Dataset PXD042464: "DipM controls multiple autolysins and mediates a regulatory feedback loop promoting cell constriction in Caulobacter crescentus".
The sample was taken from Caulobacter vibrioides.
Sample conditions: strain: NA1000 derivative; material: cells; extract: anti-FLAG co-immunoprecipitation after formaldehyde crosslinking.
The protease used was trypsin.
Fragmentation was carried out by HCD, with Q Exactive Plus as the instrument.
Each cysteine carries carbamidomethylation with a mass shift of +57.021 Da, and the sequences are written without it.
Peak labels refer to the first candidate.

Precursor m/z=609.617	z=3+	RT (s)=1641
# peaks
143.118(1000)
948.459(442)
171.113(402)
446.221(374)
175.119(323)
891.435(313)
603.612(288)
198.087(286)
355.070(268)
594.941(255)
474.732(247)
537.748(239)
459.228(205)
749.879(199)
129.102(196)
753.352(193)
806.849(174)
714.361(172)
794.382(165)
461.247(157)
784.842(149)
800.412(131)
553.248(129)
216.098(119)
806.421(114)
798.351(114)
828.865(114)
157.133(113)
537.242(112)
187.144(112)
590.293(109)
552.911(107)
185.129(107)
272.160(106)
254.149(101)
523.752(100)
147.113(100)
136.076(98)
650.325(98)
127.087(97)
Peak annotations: {"175.119": "y1", "461.247": "y4", "590.293": "y5", "753.352": "y6", "828.865": "y14(2+)", "552.911": "y14(3+)", "171.113": "b2", "272.160": "b3", "537.748": "b10(2+)", "254.149": "b3-18", "143.118": "a2", "603.612": "p-18(3+)", "136.076": "Y immonium", "553.248": "y14(3+)+i"}
Likeliest peptide: GITINTAHVEYETANR with a calcium ion in place of two protons (+37.947 Da); the site is not settled, probability 0.40
Observed mass: 1825.829 Da